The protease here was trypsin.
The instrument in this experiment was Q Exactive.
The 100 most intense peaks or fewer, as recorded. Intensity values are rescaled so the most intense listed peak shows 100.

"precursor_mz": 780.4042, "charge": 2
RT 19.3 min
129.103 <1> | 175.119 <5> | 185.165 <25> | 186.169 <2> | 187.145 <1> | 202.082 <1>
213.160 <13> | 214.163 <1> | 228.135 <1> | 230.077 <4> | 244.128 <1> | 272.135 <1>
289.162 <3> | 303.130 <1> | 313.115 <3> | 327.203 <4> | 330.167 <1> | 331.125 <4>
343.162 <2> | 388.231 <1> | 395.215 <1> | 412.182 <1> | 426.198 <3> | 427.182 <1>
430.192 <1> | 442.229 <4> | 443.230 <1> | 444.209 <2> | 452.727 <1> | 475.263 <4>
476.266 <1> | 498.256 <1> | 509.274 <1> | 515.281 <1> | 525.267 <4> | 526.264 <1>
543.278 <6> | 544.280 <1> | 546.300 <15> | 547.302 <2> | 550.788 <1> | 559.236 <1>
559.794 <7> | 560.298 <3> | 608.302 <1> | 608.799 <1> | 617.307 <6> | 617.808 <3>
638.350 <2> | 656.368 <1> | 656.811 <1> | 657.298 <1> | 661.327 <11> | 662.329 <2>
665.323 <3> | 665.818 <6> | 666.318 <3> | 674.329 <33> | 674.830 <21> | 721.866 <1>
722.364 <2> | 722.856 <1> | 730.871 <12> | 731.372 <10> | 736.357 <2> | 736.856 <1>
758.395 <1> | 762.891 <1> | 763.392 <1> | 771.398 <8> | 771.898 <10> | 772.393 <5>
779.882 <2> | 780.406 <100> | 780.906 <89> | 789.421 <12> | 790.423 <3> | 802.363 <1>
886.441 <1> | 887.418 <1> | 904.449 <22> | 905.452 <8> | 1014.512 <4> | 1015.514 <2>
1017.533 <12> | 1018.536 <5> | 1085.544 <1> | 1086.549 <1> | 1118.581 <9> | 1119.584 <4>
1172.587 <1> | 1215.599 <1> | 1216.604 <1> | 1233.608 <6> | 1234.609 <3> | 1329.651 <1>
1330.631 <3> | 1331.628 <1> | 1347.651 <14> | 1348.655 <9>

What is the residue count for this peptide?
14 residues.

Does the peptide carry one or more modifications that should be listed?
Negative.

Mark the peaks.
mz,ion
175.119,y1
185.165,a2
186.169,a2 M+1
202.082,internal-ND-CO
213.160,b2
214.163,b2 M+1
228.135,internal-IN
230.077,internal-ND
244.128,internal-DK
272.135,y2-NH3
289.162,y2
313.115,internal-NDT-H2O
327.203,b3
330.167,internal-DTI
331.125,internal-NDT
343.162,internal-IND
388.231,y3
395.215,y7^2
430.192,internal-DKDA
442.229,b4
443.230,b4 M+1
444.209,internal-INDT
452.727,y8^2
475.263,y4
476.266,y4 M+1
509.274,y9^2
515.281,a5
525.267,b5-H2O
526.264,b5-H2O M+1
543.278,b5
544.280,b5 M+1
546.300,y5
547.302,y5 M+1
550.788,y10-H2O^2
559.794,y10^2
560.298,y10^2 M+1
608.302,y11-H2O^2
608.799,y11-NH3^2
617.307,y11^2
617.808,y11^2 M+1
638.350,b6-H2O
656.368,b6
661.327,y6
662.329,y6 M+1
665.323,y12-H2O^2
665.818,y12-NH3^2
666.318,y12-NH3^2 M+1
674.329,y12^2
674.830,y12^2 M+1
721.866,y13-H2O^2
722.364,y13-NH3^2
722.856,y13-NH3^2 M+1
730.871,y13^2
731.372,y13^2 M+1
771.898,precursor-NH3^2
772.393,precursor-NH3^2 M+1
780.406,precursor^2
780.906,precursor^2 M+1
789.421,y7
790.423,y7 M+1
886.441,y8-H2O
887.418,y8-NH3
904.449,y8
905.452,y8 M+1
1014.512,b9
1015.514,b9 M+1
1017.533,y9
1018.536,y9 M+1
1085.544,b10
1086.549,b10 M+1
1118.581,y10
1119.584,y10 M+1
1172.587,b11
1215.599,y11-H2O
1216.604,y11-H2O M+1
1233.608,y11
1234.609,y11 M+1
1329.651,y12-H2O
1330.631,y12-NH3
1331.628,y12-NH3 M+1
1347.651,y12
1348.655,y12 M+1

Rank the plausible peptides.
VINDTIDKDASVNR
Match probability: 0.99

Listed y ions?
y1, y2, y3, y4, y5, y6, y7, y8, y9, y10, y11, y12 and y13.

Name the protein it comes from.
Protein-export membrane protein SecF (secF, A0A6L9JJV5), residues 116 to 129.

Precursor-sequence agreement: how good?
The calculated value is m/z 780.4048, and the resulting error is -0.8 ppm.

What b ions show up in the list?
b2, b3, b4, b5, b6, b9, b10 and b11.